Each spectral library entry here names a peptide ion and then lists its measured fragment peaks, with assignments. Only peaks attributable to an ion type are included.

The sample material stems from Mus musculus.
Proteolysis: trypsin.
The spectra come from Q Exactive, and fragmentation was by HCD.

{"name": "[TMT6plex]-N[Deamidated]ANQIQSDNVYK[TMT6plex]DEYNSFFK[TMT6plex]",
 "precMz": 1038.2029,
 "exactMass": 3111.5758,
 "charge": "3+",
 "msms": [[101.072,3,"Q immonium"],[136.076,3,"Y immonium"],[230.170,70,"cleaved tag"],[243.109,3,"internal-NQ"],[314.147,3,"internal-ANQ"],[345.197,100,"b1+"],[376.276,24,"y1+"],[416.234,8,"b2+"],[502.284,2,"a3+"],[523.347,14,"y2+"],[530.278,8,"b3+"],[630.341,5,"a4+"],[658.335,21,"b4+"],[670.411,6,"y3+"],[743.426,4,"a5+"],[757.446,7,"y4+"],[771.420,9,"b5+"],[818.441,2,"y9++"],[818.947,3,"y9++ isotope"],[854.458,2,"y5-NH3+"],[871.487,6,"y5+"],[899.479,6,"b6+"],[900.480,6,"b6+ isotope"],[917.986,3,"b12++"],[975.502,4,"b13++"],[975.997,7,"b13++ isotope"],[1006.532,5,"y12++"],[1007.030,8,"y12++ isotope"],[1032.523,2,"precursor-NH3+++"],[1034.550,6,"y6+"],[1101.535,6,"b8+"],[1107.556,2,"y14++"],[1163.593,9,"y7+"],[1215.575,3,"b9+"],[1278.615,4,"y8+"],[1314.641,2,"b10+"],[1384.700,2,"y19++"],[1385.202,4,"y19++ isotope"]]}
Posterior probability: 99%

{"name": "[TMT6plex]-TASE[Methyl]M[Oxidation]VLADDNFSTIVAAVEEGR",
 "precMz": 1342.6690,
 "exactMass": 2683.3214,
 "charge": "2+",
 "msms": [[112.087,12,"R-NH3 immonium"],[120.081,11,"F immonium"],[158.092,22,"y1-NH3+"],[171.113,5,"internal-VA"],[175.119,29,"y1+"],[215.114,11,"y2-NH3+"],[230.170,100,"cleaved tag"],[232.140,53,"y2+"],[303.223,49,"a1+"],[331.218,65,"b1+"],[361.183,32,"y3+"],[374.260,23,"a2+"],[384.244,11,"b2-H2O+"],[402.255,69,"b2+"],[461.293,24,"a3+"],[471.276,20,"b3-H2O+"],[489.287,93,"b3+"],[490.226,16,"y4+"],[589.295,14,"y5+"],[604.351,35,"a4+"],[614.335,22,"b4-H2O+"],[632.345,76,"b4+"],[660.330,20,"y6+"],[715.383,83,"b5-CH4SO+"],[731.365,30,"y7+"],[745.371,5,"y14-H2O++"],[779.380,28,"b5+"],[814.452,57,"b6-CH4SO+"],[830.438,23,"y8+"],[850.454,5,"a6+"],[878.450,13,"b6+"],[927.534,39,"b7-CH4SO+"],[943.517,6,"y9+"],[991.538,6,"b7+"],[998.569,12,"b8-CH4SO+"],[1113.598,17,"y11-H2O+"],[1131.601,11,"y11+"],[1228.633,6,"b10-CH4SO+"],[1310.664,12,"precursor-CH4SO++"],[1311.175,30,"precursor-CH4SO++ isotope"],[1392.713,29,"y13+"],[1507.742,17,"y14+"],[1508.746,21,"y14+ isotope"],[1693.792,12,"y16+"]]}
Posterior probability: 90%